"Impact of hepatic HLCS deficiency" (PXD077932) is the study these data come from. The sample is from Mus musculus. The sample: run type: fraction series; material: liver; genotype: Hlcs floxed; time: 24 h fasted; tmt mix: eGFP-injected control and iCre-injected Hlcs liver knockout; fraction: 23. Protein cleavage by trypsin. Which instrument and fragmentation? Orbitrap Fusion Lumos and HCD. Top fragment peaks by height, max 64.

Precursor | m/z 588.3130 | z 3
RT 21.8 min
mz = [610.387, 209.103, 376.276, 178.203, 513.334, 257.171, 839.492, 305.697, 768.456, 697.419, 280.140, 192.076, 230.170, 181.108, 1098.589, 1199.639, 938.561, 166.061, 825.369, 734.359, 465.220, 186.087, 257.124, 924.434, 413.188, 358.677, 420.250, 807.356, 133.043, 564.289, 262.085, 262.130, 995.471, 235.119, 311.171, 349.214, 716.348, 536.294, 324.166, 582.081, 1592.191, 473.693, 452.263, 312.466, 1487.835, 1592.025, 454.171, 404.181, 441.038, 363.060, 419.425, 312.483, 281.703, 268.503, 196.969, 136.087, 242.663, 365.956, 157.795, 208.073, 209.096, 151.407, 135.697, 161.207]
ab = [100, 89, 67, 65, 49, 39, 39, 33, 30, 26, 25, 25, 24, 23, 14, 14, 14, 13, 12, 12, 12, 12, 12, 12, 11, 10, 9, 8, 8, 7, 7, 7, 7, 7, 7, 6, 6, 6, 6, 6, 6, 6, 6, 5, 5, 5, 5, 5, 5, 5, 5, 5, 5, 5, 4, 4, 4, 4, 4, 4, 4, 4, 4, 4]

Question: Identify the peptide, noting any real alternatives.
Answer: AHAGQVTC[Carbamidomethyl]VAASPHK[TMT6plex]
Match confidence: high

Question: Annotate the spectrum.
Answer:
610.387	y(3)
209.103	b(2)
376.276	y(1)
513.334	y(2)
257.171	y(2)++
839.492	y(6)
305.697	y(3)++
768.456	y(5)
697.419	y(4)
280.140	b(3)
230.170	tag ion
181.108	a(2)
1098.589	y(8)
1199.639	y(9)
938.561	y(7)
825.369	b(8)
465.220	b(5)
186.087	internal-GQ
257.124	internal-AGQ
924.434	b(9)
413.188	b(8)++
420.250	y(6)++
807.356	b(8)-H2O
133.043	C(cam) immonium
564.289	b(6)
262.085	internal-TC[Carbamidomethyl]
262.130	b(3)-H2O
995.471	b(10)
235.119	internal-PH
349.214	y(4)++
536.294	a(6)
324.166	b(7)-H2O++
404.181	b(8)-H2O++

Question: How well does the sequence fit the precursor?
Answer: The mass error is +1.4 ppm, as the calculated m/z is 588.3122.

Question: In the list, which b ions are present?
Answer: b2, b3, b5, b6, b8, b9 and b10.